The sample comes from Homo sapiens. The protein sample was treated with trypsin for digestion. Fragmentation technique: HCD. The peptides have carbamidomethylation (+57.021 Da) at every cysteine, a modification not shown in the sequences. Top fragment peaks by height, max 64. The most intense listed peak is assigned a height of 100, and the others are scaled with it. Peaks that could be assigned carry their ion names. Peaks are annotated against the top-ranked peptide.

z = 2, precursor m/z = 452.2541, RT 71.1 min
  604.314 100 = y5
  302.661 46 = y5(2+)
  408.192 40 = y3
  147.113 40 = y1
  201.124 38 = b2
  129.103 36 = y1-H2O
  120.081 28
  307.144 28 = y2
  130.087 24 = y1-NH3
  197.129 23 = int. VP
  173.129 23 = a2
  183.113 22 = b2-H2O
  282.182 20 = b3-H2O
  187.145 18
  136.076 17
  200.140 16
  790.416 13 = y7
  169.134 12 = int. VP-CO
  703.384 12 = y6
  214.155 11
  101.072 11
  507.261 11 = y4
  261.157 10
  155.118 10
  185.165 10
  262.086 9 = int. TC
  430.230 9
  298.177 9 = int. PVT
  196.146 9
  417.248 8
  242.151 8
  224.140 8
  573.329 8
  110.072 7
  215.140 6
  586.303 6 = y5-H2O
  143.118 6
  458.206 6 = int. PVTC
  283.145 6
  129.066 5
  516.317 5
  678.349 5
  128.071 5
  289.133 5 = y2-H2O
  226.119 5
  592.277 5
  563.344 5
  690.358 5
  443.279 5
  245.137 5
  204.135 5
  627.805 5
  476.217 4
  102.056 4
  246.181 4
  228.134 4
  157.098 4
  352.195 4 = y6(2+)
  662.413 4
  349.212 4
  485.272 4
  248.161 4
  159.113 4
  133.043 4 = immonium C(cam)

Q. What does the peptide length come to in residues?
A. Length: 8 residues.

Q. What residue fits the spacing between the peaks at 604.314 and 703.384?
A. The residue matching the gap of 99.070 is valine (V), residue mass 99.068.

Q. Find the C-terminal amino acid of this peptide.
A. Lysine, K.

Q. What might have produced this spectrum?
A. LSVPVTCK
Assignment confidence: very strong, 99%